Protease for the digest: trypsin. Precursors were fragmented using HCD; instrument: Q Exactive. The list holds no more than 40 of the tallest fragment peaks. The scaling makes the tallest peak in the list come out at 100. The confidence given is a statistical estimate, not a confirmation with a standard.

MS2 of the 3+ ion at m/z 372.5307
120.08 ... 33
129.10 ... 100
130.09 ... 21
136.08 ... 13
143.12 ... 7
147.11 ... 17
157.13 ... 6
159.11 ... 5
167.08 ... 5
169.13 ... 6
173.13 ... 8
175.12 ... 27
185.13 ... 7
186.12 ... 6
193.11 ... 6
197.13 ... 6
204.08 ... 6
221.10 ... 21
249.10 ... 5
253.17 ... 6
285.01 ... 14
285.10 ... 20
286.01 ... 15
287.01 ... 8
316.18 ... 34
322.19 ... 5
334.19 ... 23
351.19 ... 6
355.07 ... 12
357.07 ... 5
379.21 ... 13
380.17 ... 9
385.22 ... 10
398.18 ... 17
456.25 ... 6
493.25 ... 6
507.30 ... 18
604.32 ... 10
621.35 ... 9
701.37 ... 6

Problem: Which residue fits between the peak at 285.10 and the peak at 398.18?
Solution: The difference is 113.08, which corresponds to leucine or isoleucine (L/I), residue mass 113.08.

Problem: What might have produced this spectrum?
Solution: HM(+15.99)LPNGFRK
Confidence: confident, 98%

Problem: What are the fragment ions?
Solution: 147.11 y1, 507.30 y4, 621.35 y5, 285.10 b2, 398.18 b3, 129.10 y1-H2O, 130.09 y1-NH3, 604.32 y5-NH3, 701.37 y6-NH3, 351.19 y6-NH3 2+, 221.10 b2-CH4SO, 334.19 b3-CH4SO, 380.17 b3-H2O, 120.08 imm(F)